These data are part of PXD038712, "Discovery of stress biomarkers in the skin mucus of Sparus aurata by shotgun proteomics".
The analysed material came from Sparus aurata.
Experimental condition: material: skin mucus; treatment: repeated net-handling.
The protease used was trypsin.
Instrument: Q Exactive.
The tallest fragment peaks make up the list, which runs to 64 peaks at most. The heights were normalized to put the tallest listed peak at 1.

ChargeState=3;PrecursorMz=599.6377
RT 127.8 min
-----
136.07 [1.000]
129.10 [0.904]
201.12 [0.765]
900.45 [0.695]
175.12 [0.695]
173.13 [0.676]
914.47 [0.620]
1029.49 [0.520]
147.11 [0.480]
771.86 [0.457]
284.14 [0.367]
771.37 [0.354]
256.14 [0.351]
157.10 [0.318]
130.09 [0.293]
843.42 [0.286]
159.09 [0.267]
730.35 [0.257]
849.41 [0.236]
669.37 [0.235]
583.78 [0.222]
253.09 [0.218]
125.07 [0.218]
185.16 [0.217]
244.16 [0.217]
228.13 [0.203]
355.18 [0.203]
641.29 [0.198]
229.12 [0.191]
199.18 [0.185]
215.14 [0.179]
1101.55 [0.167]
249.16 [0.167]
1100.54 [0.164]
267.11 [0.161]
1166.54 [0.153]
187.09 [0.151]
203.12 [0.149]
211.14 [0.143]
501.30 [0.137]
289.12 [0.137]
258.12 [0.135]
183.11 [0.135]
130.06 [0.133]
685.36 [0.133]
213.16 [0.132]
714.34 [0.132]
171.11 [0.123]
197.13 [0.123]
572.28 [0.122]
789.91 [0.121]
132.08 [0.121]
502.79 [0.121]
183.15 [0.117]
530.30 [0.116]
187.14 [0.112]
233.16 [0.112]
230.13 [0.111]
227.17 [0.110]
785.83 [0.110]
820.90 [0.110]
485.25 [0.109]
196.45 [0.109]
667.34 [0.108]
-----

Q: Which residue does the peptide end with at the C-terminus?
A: It is arginine (R).

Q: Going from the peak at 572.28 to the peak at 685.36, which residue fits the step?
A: The residue mass of leucine or isoleucine (L/I) is 113.08, which matches the gap of 113.08.

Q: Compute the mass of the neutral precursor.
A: M = (m/z − 1.00728) × 3 = 1795.891 Da.

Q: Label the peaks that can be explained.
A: y1 +R = 175.12 | y3 +FY = 485.25 | y4 +S = 572.28 | y5 +L = 685.36 | y7 +GT = 843.42 | y8 +G = 900.45 | y9 +E = 1029.49 | y10 +H = 1166.54 | y10^2 = 583.78 | y11^2 +D = 641.29 | y13^2 +FL = 771.37 | y14^2 +V = 820.90 | y15^2 +G = 849.41 | b2 +VG = 157.10 | b14^2 = 730.35 | a2 = 129.10 | imm Y = 136.07

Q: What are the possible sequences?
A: VGVFLDHEGGTLSFYR
Est. probability: 99%

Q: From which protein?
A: Neoverrucotoxin subunit alpha-like (LOC115571474, A0A671Y607), residues 695 to 710 (not unique: other genes encoding it, 2).

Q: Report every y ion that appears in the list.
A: y1, y3, y4, y5, y7, y8, y9, y10, y11, y13, y14 and y15.